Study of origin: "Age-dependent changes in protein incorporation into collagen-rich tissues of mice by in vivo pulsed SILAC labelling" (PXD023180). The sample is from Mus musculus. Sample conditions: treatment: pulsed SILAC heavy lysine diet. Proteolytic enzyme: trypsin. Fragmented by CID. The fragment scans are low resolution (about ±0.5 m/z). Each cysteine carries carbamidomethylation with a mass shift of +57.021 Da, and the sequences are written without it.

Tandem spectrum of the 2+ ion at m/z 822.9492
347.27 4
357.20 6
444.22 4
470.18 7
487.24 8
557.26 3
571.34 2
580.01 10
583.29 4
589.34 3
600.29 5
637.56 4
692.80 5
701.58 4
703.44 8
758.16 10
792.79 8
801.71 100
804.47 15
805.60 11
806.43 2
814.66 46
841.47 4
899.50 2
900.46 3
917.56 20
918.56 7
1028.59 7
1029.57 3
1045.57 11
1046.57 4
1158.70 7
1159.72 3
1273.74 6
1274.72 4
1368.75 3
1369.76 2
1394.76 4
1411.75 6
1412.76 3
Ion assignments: y3 (347.27) | b4-NH3 (470.18) | b4 (487.24) | y5-H2O (571.34) | y10^2 (580.01) | b5-NH3 (583.29) | y5 (589.34) | b5 (600.29) | y11^2 (637.56) | y12^2 (701.58) | y6 (703.44) | y13^2 (758.16) | y7 (804.47) | b7 (841.47) | y8-H2O (899.50) | y8-NH3 (900.46) | y8 (917.56) | y8 isotope (918.56) | y9 (1045.57) | y9 isotope (1046.57) | y10 (1158.70) | y10 isotope (1159.72) | y11 (1273.74) | y11 isotope (1274.72) | b12-NH3 (1394.76) | b12 (1411.75) | b12 isotope (1412.76)
Call: [Carbamyl]-SLQDLQLTNNKISK (prob. 0.85) / anything else (prob. 0.15)
PTMs: carbamylation on the N-terminus; Formula: C69H121N21O25; Calculated monoisotopic mass: 1643.8842 Da; Mass error: -0.2 ppm; Share of listed intensity explained: 46%; Backbone bonds with an ion: 11 of 13; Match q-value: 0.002; Organism: Mus musculus; Order taken from the database: N10-K11, S13-K14